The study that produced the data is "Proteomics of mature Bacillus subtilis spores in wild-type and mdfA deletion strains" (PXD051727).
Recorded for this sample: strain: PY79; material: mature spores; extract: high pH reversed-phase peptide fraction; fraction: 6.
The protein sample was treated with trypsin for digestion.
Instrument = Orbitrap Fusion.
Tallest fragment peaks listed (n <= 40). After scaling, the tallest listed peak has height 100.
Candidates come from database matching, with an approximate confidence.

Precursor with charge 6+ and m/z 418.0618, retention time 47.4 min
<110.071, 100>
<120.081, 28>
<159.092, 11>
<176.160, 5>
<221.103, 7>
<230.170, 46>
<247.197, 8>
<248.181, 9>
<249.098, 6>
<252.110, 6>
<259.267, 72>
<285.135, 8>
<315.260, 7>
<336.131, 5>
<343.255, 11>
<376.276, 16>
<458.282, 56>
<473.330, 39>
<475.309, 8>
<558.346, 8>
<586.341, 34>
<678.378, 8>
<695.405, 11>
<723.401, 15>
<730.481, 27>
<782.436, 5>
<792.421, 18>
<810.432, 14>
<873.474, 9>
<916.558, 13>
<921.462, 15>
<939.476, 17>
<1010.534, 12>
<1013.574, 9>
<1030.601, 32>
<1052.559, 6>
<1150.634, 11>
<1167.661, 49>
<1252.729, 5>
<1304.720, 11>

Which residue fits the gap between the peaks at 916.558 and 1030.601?
The match is asparagine (N): gap 114.043, residue mass 114.043.

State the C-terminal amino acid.
Lysine, written K.

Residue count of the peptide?
Peptide length = 16 residues.

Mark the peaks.
110.071 (immonium H), 458.282 (b2), 1167.661 (y7), 230.170 (tag ion), 473.330 (y2), 586.341 (b3), 1030.601 (y6), 120.081 (immonium F), 730.481 (y4), 792.421 (b5-H2O), 939.476 (b6), 376.276 (y1), 921.462 (b6-H2O), 723.401 (b4), 810.432 (b5), 916.558 (y5), 159.092 (immonium W), 695.405 (a4), 343.255 (b1), 1304.720 (y8), 1150.634 (y7-NH3), 1013.574 (y6-NH3), 558.346 (a3), 285.135 (int FH), 315.260 (a1), 252.110 (int HN), 1052.559 (b7), 782.436 (a5)

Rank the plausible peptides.
(tmt)-LDQHSELFHHNWTRPK(tmt)
Estimated probability: 99%